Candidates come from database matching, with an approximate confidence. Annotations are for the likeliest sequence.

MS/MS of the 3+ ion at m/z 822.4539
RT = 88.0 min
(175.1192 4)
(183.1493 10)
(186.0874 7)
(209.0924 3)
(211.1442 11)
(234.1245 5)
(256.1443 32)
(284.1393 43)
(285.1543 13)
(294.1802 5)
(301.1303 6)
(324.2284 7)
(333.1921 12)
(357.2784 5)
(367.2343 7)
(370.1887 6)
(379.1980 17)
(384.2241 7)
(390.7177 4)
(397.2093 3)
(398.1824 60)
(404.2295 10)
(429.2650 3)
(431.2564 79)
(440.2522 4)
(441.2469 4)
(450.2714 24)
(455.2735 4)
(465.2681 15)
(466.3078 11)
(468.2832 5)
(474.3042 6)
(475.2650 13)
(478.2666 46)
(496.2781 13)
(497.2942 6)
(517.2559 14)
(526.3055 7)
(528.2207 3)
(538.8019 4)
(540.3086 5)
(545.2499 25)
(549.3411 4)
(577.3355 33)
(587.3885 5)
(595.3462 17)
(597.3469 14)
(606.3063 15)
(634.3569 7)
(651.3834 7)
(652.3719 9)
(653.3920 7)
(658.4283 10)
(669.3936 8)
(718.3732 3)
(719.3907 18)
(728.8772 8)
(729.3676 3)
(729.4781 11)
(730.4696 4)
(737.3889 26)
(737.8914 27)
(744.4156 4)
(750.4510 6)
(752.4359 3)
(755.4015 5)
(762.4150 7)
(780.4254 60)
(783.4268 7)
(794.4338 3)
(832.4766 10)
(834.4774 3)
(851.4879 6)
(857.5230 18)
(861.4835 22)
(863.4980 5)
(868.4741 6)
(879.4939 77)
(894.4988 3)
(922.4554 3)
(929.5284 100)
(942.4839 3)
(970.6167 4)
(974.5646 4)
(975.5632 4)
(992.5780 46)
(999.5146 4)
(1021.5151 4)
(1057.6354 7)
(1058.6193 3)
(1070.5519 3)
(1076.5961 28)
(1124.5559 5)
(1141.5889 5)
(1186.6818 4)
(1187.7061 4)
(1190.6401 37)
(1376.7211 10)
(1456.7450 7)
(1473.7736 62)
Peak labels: 183.1493 -> int(PI-CO), 186.0874 -> int(GQ), 209.0924 -> b2-H2O, 211.1442 -> int(PI), 256.1443 -> int(PW-CO), 284.1393 -> int(PW), 285.1543 -> int(VGQ), 301.1303 -> int(WN), 324.2284 -> int(PLL), 333.1921 -> y2, 367.2343 -> int(PIGV), 379.1980 -> b4-H2O, 384.2241 -> int(VVGQ), 397.2093 -> b4, 398.1824 -> int(PWN), 404.2295 -> y3, 455.2735 -> int(PLLM), 465.2681 -> y8^2, 466.3078 -> int(PIGVV), 468.2832 -> a5, 475.2650 -> y4, 478.2666 -> b5-H2O, 496.2781 -> b5, 526.3055 -> int(PLLMA), 538.8019 -> y9^2, 545.2499 -> int(PWNF), 577.3355 -> b6-H2O, 595.3462 -> b6, 597.3469 -> int(PLLMAA), 606.3063 -> y5, 634.3569 -> b7-H2O, 652.3719 -> b7, 719.3907 -> y6, 728.8772 -> y12-NH3^2, 729.3676 -> y12-NH3^2 13C, 737.3889 -> y12^2, 737.8914 -> y12^2 13C, 752.4359 -> a8, 762.4150 -> b8-H2O, 780.4254 -> b8, 832.4766 -> y7, 851.4879 -> a9, 861.4835 -> b9-H2O, 879.4939 -> b9, 929.5284 -> y8, 974.5646 -> b10-H2O, 975.5632 -> b10-H2O 13C, 992.5780 -> b10, 1076.5961 -> y9, 1190.6401 -> y10, 1376.7211 -> y11, 1456.7450 -> y12-NH3, 1473.7736 -> y12
Candidates: {"EPIGVVGQVIPWNFPLLMAAWK": "firm"}
Theoretical neutral mass: 2464.3341 Da
Error: +2.3 ppm
Cleavages seen: 17 of 21
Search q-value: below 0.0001
From protein: Aldehyde dehydrogenase family protein (GPY51_05675, A0A6L9JKY3)
Position in protein: 151-172
Taxon: Photorhabdus laumondii
Observed mass: 2464.340 Da
Order taken from the database: E1-G4, W21-K22
Likely co-fragmented peptide: LTYTGSLGEVMQESIQAALTVVR/3 at m/z 822.77, with 175.1192 -> y1, 474.3042 -> y4, 587.3885 -> y5, 658.4283 -> y6, 857.5230 -> y8, 922.4554 -> b9, 970.6167 -> y9, 1021.5151 -> b10, 1057.6354 -> y10, 1186.6818 -> y11

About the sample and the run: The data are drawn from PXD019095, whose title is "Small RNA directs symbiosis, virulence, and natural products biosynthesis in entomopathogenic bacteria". The sample originates from Photorhabdus laumondii. The peptides come from proteins digested with trypsin. Source instrument: Q Exactive.